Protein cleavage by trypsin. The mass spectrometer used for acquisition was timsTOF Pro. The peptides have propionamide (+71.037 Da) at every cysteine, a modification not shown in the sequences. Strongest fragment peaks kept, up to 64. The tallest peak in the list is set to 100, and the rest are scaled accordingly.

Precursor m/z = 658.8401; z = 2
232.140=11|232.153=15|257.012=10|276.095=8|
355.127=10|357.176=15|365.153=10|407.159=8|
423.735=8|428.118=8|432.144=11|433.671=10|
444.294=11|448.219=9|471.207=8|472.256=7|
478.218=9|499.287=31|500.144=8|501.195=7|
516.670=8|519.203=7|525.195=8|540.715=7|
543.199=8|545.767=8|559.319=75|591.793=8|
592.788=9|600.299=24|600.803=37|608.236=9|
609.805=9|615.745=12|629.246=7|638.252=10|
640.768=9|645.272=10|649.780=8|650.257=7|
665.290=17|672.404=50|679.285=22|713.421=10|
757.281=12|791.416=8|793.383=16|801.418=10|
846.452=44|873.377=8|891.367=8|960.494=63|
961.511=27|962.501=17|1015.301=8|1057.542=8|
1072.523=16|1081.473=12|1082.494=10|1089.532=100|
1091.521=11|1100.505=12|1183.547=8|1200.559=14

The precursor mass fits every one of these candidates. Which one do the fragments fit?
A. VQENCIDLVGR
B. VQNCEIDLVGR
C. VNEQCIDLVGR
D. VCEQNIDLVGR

A: VQENCIDLVGR. Totals of matched b and y ions: 11 for A, 7 for B, 8 for C and 6 for D.

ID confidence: confident
What each peak is:
- 232.14: y2
- 357.18: b3
- 423.74: y7(2+)
- 444.29: y4
- 559.32: y5
- 600.30: y10-H2O(2+)
- 645.27: b5
- 672.40: y6
- 846.45: y7
- 873.38: b7
- 960.49: y8
- 1072.52: y9-NH3
- 1089.53: y9
- 1200.56: y10-NH3